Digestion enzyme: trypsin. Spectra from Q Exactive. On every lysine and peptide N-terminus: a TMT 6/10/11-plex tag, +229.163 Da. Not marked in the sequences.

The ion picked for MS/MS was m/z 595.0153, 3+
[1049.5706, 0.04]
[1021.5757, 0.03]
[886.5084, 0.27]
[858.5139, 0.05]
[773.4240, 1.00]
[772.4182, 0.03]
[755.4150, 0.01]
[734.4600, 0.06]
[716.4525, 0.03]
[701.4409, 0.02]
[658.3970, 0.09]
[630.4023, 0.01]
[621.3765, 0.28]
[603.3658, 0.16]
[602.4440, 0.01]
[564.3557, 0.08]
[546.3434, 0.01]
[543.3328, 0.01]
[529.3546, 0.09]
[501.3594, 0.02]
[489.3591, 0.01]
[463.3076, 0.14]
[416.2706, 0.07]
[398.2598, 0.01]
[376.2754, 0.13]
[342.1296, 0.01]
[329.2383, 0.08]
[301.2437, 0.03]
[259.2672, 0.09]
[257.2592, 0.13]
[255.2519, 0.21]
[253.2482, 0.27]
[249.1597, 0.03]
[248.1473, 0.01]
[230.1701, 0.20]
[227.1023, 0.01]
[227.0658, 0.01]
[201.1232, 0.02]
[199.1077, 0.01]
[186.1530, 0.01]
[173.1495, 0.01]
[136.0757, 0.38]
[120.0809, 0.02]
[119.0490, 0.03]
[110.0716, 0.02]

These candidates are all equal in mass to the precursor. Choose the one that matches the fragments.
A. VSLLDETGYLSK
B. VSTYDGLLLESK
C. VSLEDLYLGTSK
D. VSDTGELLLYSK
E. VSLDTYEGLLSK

Result: C, VSLEDLYLGTSK.

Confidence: high, 99%
Explained peaks:
  376.28 y1
  463.31 y2
  564.36 y3
  621.38 y4
  734.46 y5
  329.24 b1
  416.27 b2
  529.35 b3
  658.40 b4
  773.42 b5
  886.51 b6
  1049.57 b7
  546.34 y3-H2O
  603.37 y4-H2O
  716.45 y5-H2O
  398.26 b2-H2O
  755.42 b5-H2O
  301.24 a1
  501.36 a3
  630.40 a4
  858.51 a6
  1021.58 a7
  201.12 SL internal
  136.08 immonium Y
  230.17 whole tag